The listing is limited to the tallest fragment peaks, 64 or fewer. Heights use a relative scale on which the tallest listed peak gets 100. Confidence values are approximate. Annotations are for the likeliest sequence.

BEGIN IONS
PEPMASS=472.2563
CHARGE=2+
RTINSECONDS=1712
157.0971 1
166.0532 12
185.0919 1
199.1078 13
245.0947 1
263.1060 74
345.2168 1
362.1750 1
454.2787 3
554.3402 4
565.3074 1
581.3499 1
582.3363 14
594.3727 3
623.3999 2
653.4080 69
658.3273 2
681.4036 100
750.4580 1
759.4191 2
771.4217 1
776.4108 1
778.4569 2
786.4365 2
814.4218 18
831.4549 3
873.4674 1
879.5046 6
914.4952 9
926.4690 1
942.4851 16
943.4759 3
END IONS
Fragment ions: a2 at 157.0971; y1 at 166.0532; b2 at 185.0919; y2-CH4SO at 199.1078; y2-H2O at 245.0947; y2 at 263.1060; y3 at 362.1750; b4 at 454.2787; a6 at 554.3402; b6-NH3 at 565.3074; b6 at 582.3363; PLRGAV internal at 594.3727; a7 at 653.4080; b7 at 681.4036; a8 at 750.4580; y7 at 759.4191; b8 at 778.4569
Call: SPLRGAVPM(ox)
P(correct): 99%
Formula: C40H70N12O12S
Explained intensity: 82%
Bonds covered: 5 of 8
Stretches of unproven order: S1-P2, L3-R4, G5-A6

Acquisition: organism=Homo sapiens. Conditions of this sample: strain: C1R.B*07:02; material: B-lymphoblastoid cells; genotype: transfected with HLA-B*07:02; treatment: uninfected; extract: HLA class I peptides immunopurified with W6/32 antibody; fraction: pool 4. Data were acquired on peptides that had not been treated with a protease. The experiment used Q Exactive as its mass spectrometer.